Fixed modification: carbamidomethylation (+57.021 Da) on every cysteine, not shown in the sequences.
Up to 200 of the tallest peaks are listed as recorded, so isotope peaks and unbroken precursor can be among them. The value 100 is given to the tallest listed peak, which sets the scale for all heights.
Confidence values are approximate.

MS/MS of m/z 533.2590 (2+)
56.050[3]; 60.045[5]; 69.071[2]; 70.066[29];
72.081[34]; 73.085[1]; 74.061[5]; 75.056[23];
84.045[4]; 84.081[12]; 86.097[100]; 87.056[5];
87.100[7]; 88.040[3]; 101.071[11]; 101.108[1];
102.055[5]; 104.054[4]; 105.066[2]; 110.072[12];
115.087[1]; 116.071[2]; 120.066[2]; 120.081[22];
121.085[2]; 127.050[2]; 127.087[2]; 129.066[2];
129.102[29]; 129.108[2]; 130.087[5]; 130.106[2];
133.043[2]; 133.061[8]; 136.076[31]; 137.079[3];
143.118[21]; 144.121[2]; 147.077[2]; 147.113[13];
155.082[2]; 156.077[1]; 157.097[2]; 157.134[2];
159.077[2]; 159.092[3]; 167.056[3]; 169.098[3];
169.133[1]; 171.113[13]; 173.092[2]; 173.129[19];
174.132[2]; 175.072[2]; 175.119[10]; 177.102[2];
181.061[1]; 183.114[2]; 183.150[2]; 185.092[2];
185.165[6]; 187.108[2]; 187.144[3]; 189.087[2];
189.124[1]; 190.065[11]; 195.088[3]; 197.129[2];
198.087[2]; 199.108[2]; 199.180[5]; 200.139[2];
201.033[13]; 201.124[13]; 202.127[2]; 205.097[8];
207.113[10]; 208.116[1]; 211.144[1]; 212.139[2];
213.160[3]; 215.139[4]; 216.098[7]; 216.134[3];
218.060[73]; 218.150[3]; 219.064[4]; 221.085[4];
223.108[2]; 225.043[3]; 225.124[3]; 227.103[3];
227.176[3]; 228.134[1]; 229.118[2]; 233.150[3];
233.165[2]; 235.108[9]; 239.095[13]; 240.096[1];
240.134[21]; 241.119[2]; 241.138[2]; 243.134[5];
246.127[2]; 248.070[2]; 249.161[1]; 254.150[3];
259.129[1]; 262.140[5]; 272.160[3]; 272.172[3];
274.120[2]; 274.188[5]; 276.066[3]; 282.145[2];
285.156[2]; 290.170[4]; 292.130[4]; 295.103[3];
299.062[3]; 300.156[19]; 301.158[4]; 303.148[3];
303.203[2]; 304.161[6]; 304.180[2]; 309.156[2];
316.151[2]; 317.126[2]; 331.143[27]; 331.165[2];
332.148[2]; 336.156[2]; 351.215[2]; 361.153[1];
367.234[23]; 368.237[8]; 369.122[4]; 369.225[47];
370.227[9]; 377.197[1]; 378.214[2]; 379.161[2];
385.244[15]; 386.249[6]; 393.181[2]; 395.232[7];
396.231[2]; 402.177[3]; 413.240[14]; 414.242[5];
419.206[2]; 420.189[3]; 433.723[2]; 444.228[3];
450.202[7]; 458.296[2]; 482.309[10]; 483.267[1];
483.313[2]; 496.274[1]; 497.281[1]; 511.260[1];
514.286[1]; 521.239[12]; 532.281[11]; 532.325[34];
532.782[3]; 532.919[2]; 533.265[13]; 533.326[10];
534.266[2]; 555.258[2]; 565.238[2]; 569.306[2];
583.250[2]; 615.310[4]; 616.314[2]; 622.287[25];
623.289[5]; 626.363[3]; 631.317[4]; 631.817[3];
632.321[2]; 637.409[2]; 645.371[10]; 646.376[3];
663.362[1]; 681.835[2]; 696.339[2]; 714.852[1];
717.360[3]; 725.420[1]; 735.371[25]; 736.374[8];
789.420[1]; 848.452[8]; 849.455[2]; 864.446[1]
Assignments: 147.11 y1 +K, 262.14 y2 +D, 393.18 y3 +M, 450.20 y4 +G, 521.24 y5 +A, 622.29 y6 +T, 735.37 y7 +L, 848.45 y8 +I, 218.06 b2 +GC, 331.14 b3 +I, 444.23 b4 +L, 129.10 y1-18, 130.09 y1-17, 717.36 y7-18, 190.07 a2, 303.15 a3, 361.15 internal-TAGM, 74.06 Imm-T, 84.08 Imm-K-17, 86.10 Imm-L/I, 88.04 Imm-D, 101.11 Imm-K, 104.05 Imm-M, 133.04 Imm-C(cam), 87.10 Imm-L/I iso1, 130.11 y1-18 iso1, 219.06 b2 iso1, 332.15 b3 iso1, 623.29 y6 iso1, 736.37 y7 iso1, 849.46 y8 iso1
Peptide matches:
  GCILTAGMDK (prob. 0.99)
Theoretical neutral mass: 1064.4995 Da; Intensity explained: 32%; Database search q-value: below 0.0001; Source protein: Periodic tryptophan protein 1 (CNAG_04694, J9VY31); Precursor neutral mass: 1064.503 Da; Residues whose order the peaks leave open: G1-C2

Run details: The sample was sourced from Cryptococcus neoformans VNI. The sample: strain: clinical isolate 2807 (VNI); material: cytoplasmic protein extract of yeast cells; medium: minimal medium. The peptides come from proteins digested with trypsin. Instrument used: Q Exactive HF.